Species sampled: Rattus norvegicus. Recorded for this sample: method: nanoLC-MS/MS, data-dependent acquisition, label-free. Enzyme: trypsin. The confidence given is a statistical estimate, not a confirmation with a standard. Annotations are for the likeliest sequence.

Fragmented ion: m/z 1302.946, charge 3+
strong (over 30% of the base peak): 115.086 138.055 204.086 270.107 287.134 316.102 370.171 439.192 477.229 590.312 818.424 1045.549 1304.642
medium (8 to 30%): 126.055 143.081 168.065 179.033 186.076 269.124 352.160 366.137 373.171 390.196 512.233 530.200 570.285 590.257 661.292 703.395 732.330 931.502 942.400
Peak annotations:
390.196: y3 +NEK
477.229: y4 +S
590.312: y5 +L
703.395: y6 +L
818.424: y7 +D
931.502: y8 +I
1045.549: y9 +N
1304.642: y11 +C[Carbamidomethyl]V
143.081: b1 +[Carbamyl]-V
287.134: b3 +GS
661.292: b6 +TC[Carbamidomethyl]L
732.330: b7 +A
373.171: y3-NH3
269.124: b3-H2O
370.171: b4-H2O
530.200: b5-H2O
115.086: a1
270.107: int(PDG)
512.233: int(PDGLE)
Candidate sequences:
#1 [Carbamyl]-VGSTC[Carbamidomethyl]LASGWGSITPDGLELSDDLQC[Carbamidomethyl]VNIDLLSNEK (confidence 40%)
Measured neutral mass: 3905.816 Da